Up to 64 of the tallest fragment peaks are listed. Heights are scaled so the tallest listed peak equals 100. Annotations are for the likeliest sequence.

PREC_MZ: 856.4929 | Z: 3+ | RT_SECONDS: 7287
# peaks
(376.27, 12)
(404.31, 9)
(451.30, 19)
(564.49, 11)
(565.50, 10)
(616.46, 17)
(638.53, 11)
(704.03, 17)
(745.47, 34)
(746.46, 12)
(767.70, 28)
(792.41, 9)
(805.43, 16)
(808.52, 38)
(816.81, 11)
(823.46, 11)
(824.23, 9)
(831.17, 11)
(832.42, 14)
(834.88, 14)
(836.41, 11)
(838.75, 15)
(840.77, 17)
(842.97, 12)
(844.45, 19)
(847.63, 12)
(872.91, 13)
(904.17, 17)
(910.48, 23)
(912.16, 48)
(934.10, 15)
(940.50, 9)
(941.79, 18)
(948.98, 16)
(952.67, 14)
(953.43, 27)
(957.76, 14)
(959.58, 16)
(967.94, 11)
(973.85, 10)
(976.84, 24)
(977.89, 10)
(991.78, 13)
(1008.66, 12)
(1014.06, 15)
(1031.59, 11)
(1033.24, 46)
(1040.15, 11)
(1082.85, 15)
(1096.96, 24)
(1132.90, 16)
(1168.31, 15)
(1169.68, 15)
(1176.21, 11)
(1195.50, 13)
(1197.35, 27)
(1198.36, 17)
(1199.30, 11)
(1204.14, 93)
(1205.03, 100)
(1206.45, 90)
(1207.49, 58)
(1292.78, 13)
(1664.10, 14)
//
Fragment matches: 404.31 y3, 616.46 y5, 745.47 y6, 1292.78 y8, 832.42 y11++, 1040.15 y15++, 1096.96 y16++, 376.27 b1, 805.43 b5, 912.16 b11++, 976.84 b12++, 1033.24 b13++, 1082.85 b14++, 1197.35 b16++, 746.46 y6 M+1
Candidate: (+304.21)-ALSTQVEELK(+304.21)DELVTQR
Reliability: very high, 99%
Elemental formula: C99[13C]14H193N25[15N]4O37 | Monoisotopic mass: 2566.4463 Da | Intensity explained: 24% | Bonds covered: 10 of 16 | Source protein: Coiled-coil domain-containing protein 186 (CCDC186, Q7Z3E2) | Location: 668-684 | Protein's organism: Homo sapiens | Precursor neutral mass: 2566.457 Da

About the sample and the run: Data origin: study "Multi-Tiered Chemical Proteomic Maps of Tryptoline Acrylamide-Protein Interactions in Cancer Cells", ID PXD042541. Organism of origin: Homo sapiens. The study maps protein targets of stereochemically defined, alkyne-tagged tryptoline acrylamide electrophiles (stereoprobes) in human cancer cells. It combines protein-directed and cysteine-directed activity-based protein profiling of compound-treated cells. Each run appears to combine several compound treatments in one multiplexed sample. The sample: strain: Ramos; material: cells. Proteins were subjected to digestion with trypsin. The fragmentation method was CID. Fragments were measured at unit resolution, so match them within 0.5 m/z.